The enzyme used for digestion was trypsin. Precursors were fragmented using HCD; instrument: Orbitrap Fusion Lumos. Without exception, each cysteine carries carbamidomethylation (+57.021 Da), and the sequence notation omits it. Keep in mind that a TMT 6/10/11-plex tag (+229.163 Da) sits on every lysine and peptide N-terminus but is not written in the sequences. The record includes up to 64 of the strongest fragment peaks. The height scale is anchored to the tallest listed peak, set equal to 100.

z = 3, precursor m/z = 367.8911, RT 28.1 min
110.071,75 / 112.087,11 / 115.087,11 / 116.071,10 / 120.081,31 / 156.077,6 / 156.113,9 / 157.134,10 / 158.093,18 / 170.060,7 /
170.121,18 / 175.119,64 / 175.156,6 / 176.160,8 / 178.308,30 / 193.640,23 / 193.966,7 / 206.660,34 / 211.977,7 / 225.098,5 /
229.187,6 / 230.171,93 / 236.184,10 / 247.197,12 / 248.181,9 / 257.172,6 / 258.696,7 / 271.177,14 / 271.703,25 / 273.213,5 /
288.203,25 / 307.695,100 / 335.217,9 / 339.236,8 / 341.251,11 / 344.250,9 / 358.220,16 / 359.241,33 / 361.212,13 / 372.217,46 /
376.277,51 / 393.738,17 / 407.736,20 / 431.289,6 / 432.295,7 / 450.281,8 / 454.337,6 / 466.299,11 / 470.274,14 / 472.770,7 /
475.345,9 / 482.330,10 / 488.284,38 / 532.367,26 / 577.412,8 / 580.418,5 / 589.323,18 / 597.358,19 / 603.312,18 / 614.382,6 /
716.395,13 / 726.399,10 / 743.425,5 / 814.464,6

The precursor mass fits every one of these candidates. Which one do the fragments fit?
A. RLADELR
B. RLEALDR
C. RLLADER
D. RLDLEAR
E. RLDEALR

The answer is E. Matches (b and y ions) = 7 for A, 4 for B, 4 for C, 7 for D and 13 for E.

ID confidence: 99%
Peak labels: 112.09 (Imm-R-17), 158.09 (y1-17), 175.12 (y1), 193.64 (b1^2), 230.17 (cleaved tag), 271.18 (y2-17), 288.20 (y2), 307.70 (b3^2), 359.24 (y3), 372.22 (b4^2), 407.74 (b5^2), 470.27 (y4-18), 482.33 (b2-17), 488.28 (y4), 597.36 (b3-17), 603.31 (y5), 614.38 (b3), 716.40 (y6), 726.40 (b4-17), 743.43 (b4), 814.46 (b5)